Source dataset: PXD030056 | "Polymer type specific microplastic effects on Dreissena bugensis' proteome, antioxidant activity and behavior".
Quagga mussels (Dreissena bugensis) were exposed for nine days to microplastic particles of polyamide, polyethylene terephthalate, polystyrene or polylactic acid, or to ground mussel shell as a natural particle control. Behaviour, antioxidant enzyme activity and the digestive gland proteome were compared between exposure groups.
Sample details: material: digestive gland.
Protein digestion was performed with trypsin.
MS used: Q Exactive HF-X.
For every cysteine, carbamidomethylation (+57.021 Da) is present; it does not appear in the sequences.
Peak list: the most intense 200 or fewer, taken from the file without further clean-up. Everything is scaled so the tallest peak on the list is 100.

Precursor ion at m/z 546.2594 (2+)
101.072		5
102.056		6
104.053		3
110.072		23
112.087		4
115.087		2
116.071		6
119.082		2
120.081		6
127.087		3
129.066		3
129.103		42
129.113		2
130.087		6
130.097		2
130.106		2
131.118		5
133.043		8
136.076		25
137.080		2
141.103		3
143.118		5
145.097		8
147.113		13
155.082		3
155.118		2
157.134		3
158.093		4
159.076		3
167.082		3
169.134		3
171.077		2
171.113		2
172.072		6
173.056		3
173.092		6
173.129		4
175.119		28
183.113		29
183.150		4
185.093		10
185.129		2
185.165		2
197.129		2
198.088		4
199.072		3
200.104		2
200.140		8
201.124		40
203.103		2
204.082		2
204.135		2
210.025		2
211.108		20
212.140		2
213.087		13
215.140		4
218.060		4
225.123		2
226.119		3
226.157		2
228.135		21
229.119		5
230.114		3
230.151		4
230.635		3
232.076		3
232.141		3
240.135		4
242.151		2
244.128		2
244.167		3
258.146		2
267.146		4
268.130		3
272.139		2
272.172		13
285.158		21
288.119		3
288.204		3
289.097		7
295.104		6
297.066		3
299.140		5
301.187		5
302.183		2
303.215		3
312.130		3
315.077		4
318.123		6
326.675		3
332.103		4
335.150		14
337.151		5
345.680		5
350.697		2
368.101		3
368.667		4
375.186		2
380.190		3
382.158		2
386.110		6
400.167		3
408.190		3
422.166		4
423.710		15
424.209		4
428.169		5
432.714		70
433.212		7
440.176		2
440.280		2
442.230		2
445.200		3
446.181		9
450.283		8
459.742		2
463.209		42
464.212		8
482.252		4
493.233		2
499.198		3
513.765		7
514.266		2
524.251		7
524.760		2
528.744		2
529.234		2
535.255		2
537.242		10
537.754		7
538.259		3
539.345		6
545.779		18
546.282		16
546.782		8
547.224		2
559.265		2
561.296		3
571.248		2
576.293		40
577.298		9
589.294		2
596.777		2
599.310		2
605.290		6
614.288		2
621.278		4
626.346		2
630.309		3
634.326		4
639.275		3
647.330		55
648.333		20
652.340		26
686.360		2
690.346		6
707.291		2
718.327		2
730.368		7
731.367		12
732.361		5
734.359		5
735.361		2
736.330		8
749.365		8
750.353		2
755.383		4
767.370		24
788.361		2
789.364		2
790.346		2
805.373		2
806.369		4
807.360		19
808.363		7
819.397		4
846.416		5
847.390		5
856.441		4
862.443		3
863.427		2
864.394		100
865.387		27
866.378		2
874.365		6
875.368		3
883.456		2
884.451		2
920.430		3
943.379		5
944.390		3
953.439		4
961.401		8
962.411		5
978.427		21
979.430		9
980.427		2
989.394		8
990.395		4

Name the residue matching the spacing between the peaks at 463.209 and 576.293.
The step is 113.084; leucine or isoleucine (L/I) has residue mass 113.084 and matches it.

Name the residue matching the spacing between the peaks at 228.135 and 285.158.
The gap amounts to 57.023; the matching residue is glycine (G) at residue mass 57.021.

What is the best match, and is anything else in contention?
LNGCAIQCR
P(correct): 99%
Other contenders: -

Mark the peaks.
y1: 175.12
y2: 335.15
y3: 463.21
y4: 576.29
y5: 647.33
y6: 807.36
y8: 978.43
b2: 228.14
b3: 285.16
y1-NH3: 158.09
y2-NH3: 318.12
y3-H2O: 445.20
y3-NH3: 446.18
y4-NH3: 559.27
y5-NH3: 630.31
y8-NH3: 961.40
b2-NH3: 211.11
b3-H2O: 267.15
b3-NH3: 268.13
b5-NH3: 499.20
a2: 200.14
GCA internal: 289.10
NGC internal: 332.10
imm Q: 101.07
imm R-NH3: 112.09
imm R: 129.11
imm C(cam): 133.04
y3 M+1: 464.21
y4 M+1: 577.30
y5 M+1: 648.33
y6 M+1: 808.36
y8-NH3 M+1: 962.41
y8 M+1: 979.43
y8 M+2: 980.43

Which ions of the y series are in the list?
y1, y2, y3, y4, y5, y6 and y8.

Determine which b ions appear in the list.
b2 and b3.

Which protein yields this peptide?
Pyruvate carboxylase (DPMN_097245, A0A9D4LCL5, Dreissena polymorpha), residues 388 to 396.

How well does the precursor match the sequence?
The theoretical m/z is 546.2579, which gives an error of +2.8 ppm.